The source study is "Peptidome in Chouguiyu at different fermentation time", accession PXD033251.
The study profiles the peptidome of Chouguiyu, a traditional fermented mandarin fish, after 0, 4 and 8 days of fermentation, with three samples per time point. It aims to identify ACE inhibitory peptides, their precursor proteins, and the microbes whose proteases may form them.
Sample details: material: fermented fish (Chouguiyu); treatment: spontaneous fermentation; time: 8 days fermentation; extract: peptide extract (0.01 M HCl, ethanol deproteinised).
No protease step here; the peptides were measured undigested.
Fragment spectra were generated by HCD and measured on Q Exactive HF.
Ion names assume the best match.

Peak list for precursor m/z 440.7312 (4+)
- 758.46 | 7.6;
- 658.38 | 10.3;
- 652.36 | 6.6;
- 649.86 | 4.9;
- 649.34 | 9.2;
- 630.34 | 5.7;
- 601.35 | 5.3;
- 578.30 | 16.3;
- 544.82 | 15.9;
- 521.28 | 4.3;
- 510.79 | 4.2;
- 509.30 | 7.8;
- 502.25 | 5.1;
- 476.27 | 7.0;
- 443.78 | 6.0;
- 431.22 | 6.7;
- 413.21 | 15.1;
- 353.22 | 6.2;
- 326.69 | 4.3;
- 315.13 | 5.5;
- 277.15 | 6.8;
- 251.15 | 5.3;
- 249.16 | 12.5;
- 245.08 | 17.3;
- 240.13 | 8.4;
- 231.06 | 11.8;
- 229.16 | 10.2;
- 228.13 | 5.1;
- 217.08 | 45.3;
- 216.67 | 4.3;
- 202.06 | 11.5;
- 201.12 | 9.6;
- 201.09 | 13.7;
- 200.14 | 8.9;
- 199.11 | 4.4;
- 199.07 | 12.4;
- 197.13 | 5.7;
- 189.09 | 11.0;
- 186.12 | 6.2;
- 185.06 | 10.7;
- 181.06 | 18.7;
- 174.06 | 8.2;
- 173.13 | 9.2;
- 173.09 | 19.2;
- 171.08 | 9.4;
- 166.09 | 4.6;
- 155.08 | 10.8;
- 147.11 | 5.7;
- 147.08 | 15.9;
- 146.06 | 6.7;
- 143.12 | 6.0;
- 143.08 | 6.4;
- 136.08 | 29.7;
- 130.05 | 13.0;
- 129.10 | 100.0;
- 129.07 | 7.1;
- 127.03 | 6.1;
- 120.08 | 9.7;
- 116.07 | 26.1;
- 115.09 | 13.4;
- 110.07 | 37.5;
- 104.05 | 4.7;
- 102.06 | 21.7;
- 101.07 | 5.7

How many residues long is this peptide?
The peptide is 16 residues long.

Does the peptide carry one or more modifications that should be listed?
Nope.

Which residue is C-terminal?
That is glutamine (Q).

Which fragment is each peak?
* 147.08 = y1 +Q
* 758.46 = y7
* 443.78 = y8++ +K
* 509.30 = y9++ +M
* 544.82 = y10++ +A
* 601.35 = y11++ +L
* 658.38 = y12++ +N
* 245.08 = b2 +DE
* 129.07 = y1-H2O
* 130.05 = y1-NH3
* 649.86 = y12-NH3++
* 217.08 = a2
* 101.07 = immonium Q
* 102.06 = immonium E
* 104.05 = immonium M

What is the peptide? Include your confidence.
DEAENLAMKGGKKQLQ
ID confidence: 99%

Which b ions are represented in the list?
b2.

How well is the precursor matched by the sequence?
m/z (calc) = 440.7306; error = +1.3 ppm.

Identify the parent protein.
Fast skeletal muscle myosin heavy chain isoform 2 (G0YU49), residues 1801 to 1816; it is shared, with other genes numbering 3.